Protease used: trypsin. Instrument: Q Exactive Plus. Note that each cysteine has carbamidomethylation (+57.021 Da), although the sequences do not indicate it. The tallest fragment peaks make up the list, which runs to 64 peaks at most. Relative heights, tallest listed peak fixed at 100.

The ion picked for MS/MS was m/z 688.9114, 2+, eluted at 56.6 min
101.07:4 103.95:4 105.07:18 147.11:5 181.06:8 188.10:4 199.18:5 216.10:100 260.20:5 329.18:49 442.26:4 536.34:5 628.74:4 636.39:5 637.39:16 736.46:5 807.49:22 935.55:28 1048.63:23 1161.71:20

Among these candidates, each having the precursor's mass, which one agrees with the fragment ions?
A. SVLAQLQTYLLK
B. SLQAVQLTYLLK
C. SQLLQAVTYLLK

C, SQLLQAVTYLLK. Ion matches (b and y): 4 for A, 6 for B and 12 for C.

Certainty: 0.99
What each peak is: 147.11 = y1 +K, 260.20 = y2 +L, 536.34 = y4 +YL, 637.39 = y5 +T, 736.46 = y6 +V, 807.49 = y7 +A, 935.55 = y8 +Q, 1048.63 = y9 +L, 1161.71 = y10 +L, 216.10 = b2 +SQ, 329.18 = b3 +L, 442.26 = b4 +L, 636.39 = y11-H2O++, 188.10 = a2, 101.07 = Q immonium